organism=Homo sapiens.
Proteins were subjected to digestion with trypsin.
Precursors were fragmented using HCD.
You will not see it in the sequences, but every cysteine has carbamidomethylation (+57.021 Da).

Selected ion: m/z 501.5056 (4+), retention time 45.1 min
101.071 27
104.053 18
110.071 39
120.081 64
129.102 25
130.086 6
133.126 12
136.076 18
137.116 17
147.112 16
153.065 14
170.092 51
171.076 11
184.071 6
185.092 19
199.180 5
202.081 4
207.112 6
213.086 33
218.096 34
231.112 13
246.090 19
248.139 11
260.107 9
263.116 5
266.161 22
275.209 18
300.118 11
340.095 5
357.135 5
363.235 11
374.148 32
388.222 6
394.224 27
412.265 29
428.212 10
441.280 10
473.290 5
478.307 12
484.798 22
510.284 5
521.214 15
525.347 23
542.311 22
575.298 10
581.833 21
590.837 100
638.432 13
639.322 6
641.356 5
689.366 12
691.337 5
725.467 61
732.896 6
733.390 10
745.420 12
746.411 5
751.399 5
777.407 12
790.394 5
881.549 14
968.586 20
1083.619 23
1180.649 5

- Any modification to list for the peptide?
  No modification to report.

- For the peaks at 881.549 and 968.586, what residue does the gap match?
  A residue mass of 87.032, that of serine (S), matches the observed gap of 87.037.

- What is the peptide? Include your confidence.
  NMQFSNTPDSGVSLLHKK (secure, 99%)

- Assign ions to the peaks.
  147.112,y1
275.209,y2
412.265,y3
525.347,y4
638.432,y5
725.467,y6
363.235,y6^2
881.549,y8
441.280,y8^2
968.586,y9
484.798,y9^2
1083.619,y10
542.311,y10^2
1180.649,y11
590.837,y11^2
394.224,y11^3
641.356,y12^2
246.090,b2
374.148,b3
521.214,b4
129.102,y1-H2O
130.086,y1-NH3
581.833,y11-H2O^2
689.366,y13-H2O^2
732.896,y14-H2O^2
733.390,y14-NH3^2
218.096,a2
184.071,internal SN-H2O
185.092,internal PD-CO
202.081,internal SN
213.086,internal PD
260.107,internal MQ
266.161,internal HK
300.118,internal PDS
101.071,Imm-Q
104.053,Imm-M
110.071,Imm-H
120.081,Imm-F